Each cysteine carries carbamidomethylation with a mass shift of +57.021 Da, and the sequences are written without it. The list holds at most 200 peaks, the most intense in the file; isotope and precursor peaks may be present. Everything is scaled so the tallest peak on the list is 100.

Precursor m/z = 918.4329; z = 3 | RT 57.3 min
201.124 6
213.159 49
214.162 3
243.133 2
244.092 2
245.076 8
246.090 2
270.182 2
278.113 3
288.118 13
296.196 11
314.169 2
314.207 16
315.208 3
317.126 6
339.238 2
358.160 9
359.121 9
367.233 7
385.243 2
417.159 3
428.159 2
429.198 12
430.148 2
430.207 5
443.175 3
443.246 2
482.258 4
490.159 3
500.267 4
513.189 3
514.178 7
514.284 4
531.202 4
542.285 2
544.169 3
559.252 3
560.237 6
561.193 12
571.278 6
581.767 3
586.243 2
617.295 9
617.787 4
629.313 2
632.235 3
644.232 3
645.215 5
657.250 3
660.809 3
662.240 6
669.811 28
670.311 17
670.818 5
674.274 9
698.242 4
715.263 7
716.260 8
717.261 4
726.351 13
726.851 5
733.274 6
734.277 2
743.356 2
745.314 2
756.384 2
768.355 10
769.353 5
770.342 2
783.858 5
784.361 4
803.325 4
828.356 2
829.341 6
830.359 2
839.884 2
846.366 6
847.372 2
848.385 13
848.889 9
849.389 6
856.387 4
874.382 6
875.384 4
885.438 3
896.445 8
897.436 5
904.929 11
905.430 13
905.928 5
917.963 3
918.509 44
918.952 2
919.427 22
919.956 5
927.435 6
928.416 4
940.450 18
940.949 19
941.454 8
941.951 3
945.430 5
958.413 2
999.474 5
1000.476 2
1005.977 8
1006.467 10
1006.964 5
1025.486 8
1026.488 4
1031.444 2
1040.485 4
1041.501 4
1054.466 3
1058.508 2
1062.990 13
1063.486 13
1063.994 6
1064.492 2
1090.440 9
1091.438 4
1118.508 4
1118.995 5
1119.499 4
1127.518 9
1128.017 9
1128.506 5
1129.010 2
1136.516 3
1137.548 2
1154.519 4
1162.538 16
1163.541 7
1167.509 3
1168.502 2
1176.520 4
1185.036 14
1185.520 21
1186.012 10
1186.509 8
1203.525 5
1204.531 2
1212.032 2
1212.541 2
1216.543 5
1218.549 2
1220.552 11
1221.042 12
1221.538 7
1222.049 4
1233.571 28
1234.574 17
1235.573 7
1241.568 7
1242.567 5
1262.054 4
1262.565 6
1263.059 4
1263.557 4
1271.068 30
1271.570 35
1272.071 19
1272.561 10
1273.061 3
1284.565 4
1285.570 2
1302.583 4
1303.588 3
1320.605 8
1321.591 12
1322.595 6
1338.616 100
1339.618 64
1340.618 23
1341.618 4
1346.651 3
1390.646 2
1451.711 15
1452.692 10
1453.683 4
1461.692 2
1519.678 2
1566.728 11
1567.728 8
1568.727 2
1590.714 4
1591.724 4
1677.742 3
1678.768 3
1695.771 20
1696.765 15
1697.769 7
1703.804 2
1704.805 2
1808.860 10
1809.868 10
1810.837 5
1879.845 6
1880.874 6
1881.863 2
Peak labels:
  768.355 y7+
  896.445 y8+
  1025.486 y9+
  1154.519 y10+
  1241.568 y11+
  1338.616 y12+
  669.811 y12++
  1451.711 y13+
  726.351 y13++
  1566.728 y14+
  783.858 y14++
  1695.771 y15+
  848.385 y15++
  1808.860 y16+
  904.929 y16++
  940.450 y17++
  1005.977 y18++
  1062.990 y19++
  1127.518 y20++
  1185.036 y21++
  1220.552 y22++
  1271.068 y23++
  1320.605 y24++
  213.159 b2+
  314.207 b3+
  385.243 b4+
  500.267 b5+
  629.313 b6+
  743.356 b7+
  874.382 b8+
  945.430 b9+
  1058.508 b10+
  1302.583 b12+
  1136.516 y10-H2O+
  1321.591 y12-NH3+
  660.809 y12-H2O++
  1677.742 y15-H2O+
  1678.768 y15-NH3+
  839.884 y15-NH3++
  1054.466 y19-NH3++
  1118.508 y20-H2O++
  1118.995 y20-NH3++
  1176.520 y21-NH3++
  1212.032 y22-NH3++
  1262.054 y23-H2O++
  296.196 b3-H2O+
  367.233 b4-H2O+
  482.258 b5-H2O+
  856.387 b8-H2O+
  927.435 b9-H2O+
  928.416 b9-NH3+
  1041.501 b10-NH3+
  1284.565 b12-H2O+
  201.124 int(VT)
  243.133 int(IE)
  244.092 int(EN)
  245.076 int(DE)
  246.090 int(NM)
  278.113 int(NY)
  288.118 int(TAD)
  314.169 int(AIE)
  317.126 int(NMA)
  358.160 int(IED)
  359.121 int(DEN)
  417.159 int(TADE)
  429.198 int(AIED)
  443.175 int(PSEE)
  490.159 int(DENM)
  214.162 b2+ 13C
  315.208 b3+ 13C
  670.311 y12++ 13C
  670.818 y12++ 13C2
  726.851 y13++ 13C
  769.353 y7+ 13C
  784.361 y14++ 13C
  848.889 y15++ 13C
  849.389 y15++ 13C2
  875.384 b8+ 13C
  905.430 y16++ 13C
  905.928 y16++ 13C2
  940.949 y17++ 13C
  941.454 y17++ 13C2
  941.951 y17++ 13C3
  1026.488 y9+ 13C
  1063.486 y19++ 13C
  1063.994 y19++ 13C2
  1064.492 y19++ 13C3
  1119.499 y20-NH3++ 13C
  1128.017 y20++ 13C
  1212.541 y22-NH3++ 13C
  1242.567 y11+ 13C
  1262.565 y23-H2O++ 13C
  1263.059 y23-H2O++ 13C2
  1263.557 y23-H2O++ 13C3
  1271.570 y23++ 13C
  1272.071 y23++ 13C2
  1285.570 b12-H2O+ 13C
  1303.588 b12+ 13C
  1322.595 y12-NH3+ 13C
  1339.618 y12+ 13C
  1340.618 y12+ 13C2
  1341.618 y12+ 13C3
  1567.728 y14+ 13C
  1568.727 y14+ 13C2
  1696.765 y15+ 13C
  1697.769 y15+ 13C2
  1809.868 y16+ 13C
Putative peptide: LVTADENMAIEDIPSEEKGKENYAS (0.99)
Modifications: none | Elemental formula: C116H185N29O46S | Bonds covered: 18 of 24 | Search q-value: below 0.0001 | From protein: Arrestin C-terminal-like domain-containing protein (A0A7M7QWR0) | Residues: 357-381

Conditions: Organism(s): Nasonia vitripennis. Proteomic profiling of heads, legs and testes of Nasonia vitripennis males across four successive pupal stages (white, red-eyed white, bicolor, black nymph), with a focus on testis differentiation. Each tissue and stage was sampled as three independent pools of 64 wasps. Peptides were produced with trypsin as the protease. The data come from Q Exactive HF.